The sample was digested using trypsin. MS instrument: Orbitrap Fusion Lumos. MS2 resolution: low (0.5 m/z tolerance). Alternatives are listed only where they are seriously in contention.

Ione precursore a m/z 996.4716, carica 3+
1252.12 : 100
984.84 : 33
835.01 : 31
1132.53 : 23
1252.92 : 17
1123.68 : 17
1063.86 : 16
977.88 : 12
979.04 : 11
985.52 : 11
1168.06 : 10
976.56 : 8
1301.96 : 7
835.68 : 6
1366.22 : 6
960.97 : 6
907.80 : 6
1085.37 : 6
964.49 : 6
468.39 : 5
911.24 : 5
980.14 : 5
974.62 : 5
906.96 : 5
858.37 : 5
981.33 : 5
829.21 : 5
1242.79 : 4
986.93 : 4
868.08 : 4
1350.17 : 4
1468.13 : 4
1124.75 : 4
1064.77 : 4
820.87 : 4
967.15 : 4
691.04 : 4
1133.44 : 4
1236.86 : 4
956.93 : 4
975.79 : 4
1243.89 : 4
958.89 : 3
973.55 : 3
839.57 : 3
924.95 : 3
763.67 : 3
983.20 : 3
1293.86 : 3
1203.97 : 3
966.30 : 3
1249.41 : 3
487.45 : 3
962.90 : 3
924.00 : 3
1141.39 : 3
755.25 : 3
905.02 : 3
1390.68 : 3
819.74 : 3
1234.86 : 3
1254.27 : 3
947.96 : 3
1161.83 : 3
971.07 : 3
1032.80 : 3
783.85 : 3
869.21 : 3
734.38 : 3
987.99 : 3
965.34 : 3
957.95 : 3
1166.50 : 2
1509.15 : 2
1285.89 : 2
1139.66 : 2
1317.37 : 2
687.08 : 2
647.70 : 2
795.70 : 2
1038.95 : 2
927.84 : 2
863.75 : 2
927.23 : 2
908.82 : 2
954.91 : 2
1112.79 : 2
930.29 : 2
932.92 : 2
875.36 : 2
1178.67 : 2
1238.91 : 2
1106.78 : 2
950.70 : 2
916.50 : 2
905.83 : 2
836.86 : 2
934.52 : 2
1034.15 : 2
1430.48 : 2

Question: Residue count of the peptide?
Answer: 29 residues in total.

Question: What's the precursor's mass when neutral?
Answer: Computed: 2986.393 Da. Method: (m/z − 1.00728) × 3.

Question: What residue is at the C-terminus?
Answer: Residue: arginine (R).

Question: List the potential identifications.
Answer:
* QEEVPAAHGQESSGLSSGLESSGFESKPR (99%)

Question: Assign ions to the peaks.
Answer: 835.01 is y(25)³⁺, 1063.86 is y(21)²⁺, 1123.68 is y(10), 1124.75 is y(10) isotope, 1132.53 is y(22)²⁺

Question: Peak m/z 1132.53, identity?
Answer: For m/z 1132.53, the assignment is y(22)²⁺: the last 22 residues (HGQESSGLSSGLESSGFESKPR), charge 2+.

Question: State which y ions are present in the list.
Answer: y10, y21, y22 and y25.